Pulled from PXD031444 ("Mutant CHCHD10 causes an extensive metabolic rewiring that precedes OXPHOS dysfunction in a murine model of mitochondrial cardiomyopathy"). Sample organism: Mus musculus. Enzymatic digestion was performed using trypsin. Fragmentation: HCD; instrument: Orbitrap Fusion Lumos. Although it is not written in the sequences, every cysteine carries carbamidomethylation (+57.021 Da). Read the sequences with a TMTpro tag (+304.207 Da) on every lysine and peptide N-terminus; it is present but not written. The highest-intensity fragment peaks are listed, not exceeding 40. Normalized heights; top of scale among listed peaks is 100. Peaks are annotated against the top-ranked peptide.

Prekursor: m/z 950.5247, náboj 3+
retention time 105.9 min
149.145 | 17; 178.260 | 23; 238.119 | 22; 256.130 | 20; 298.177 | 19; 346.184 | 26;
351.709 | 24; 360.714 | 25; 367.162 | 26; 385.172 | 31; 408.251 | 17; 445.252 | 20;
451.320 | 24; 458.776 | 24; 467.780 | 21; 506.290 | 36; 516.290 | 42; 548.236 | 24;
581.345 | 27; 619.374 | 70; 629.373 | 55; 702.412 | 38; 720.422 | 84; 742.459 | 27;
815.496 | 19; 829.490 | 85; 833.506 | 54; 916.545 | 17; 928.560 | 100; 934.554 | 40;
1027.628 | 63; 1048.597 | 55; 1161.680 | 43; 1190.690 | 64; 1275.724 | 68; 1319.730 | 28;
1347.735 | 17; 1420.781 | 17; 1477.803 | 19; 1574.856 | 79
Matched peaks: 346.184 y3 +NGR, 445.252 y4 +V, 516.290 y5 +A, 629.373 y6 +I, 742.459 y7 +I, 829.490 y8 +S, 928.560 y9 +V, 1027.628 y10 +V, 1190.690 y11 +Y, 1319.730 y12 +E, 1420.781 y13 +T, 1477.803 y14 +G, 1574.856 y15 +P, 506.290 b2 +NS, 619.374 b3 +I, 720.422 b4 +T, 833.506 b5 +L, 934.554 b6 +T, 1048.597 b7 +N, 1161.680 b8 +L, 1275.724 b9 +N, 702.412 b4-H2O, 815.496 b5-H2O, 916.545 b6-H2O, 238.119 internal-PGT-H2O, 256.130 internal-PGT, 385.172 internal-PGTE, 548.236 internal-PGTEY
Sequence: NSITLTNLNPGTEYVVSIIAVNGR - 0.90
Elemental formula: C119[13C]7H210N32[15N]2O40 | Calculated mass: 2848.5619 Da | Precursor error: -3.4 ppm | Matched intensity: 83% | Protein match: Fibronectin (Fn1, P11276) | Residues: 1501-1524 | Taxon: Mus musculus | Precursor neutral mass: 2848.552 Da | Order taken from the database: N1-S2, N22-R24